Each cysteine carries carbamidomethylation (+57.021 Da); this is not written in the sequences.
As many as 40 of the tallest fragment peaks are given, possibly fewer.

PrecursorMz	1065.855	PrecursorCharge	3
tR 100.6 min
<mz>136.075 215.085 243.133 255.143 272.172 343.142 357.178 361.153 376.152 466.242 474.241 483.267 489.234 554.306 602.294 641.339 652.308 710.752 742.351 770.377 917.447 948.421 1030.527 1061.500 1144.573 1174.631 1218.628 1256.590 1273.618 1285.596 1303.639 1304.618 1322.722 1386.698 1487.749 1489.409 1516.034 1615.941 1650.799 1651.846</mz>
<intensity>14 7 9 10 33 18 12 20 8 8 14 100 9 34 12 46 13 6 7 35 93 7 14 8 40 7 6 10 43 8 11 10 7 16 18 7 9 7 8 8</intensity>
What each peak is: 136.075 [imm. Y], 215.085 [b2-H2O], 243.133 [int. IE], 255.143 [y2-NH3], 272.172 [y2], 343.142 [b3-H2O], 357.178 [int. IEN], 361.153 [b3], 466.242 [y4-NH3], 474.241 [b4], 483.267 [y4], 554.306 [y5], 602.294 [b5], 641.339 [y6], 742.351 [b7-H2O], 770.377 [y7], 917.447 [y8], 948.421 [b9], 1030.527 [y9], 1061.500 [b10], 1144.573 [y10], 1256.590 [y11-NH3], 1273.618 [y11], 1285.596 [b13-H2O], 1386.698 [y12], 1487.749 [y13], 1650.799 [y14]
First choice: MTQLQGTMGLGNAIEYTIENIFESAPNPR, 0.99
Modifications: none; Chemical formula: C138H219N37O46S2; Bond coverage: 17 of 28; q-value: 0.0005; Protein: Collagen alpha-3(VI) chain (Col6a3, E9PWQ3); Precursor neutral mass: 3194.543 Da; Stretches of unproven order: M1-Q3, G6-G9, G11-E15, P26-N27, P28-R29

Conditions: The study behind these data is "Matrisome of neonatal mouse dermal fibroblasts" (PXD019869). The biological material was derived from Mus musculus. Sample conditions: material: extracellular matrix deposited by neonatal dermal fibroblasts; genotype: wild type; extract: decellularized matrix, urea solubilized, deglycosylated, Lys-C/trypsin digest. Protein digestion was performed with trypsin. MS instrument: LTQ Orbitrap Velos.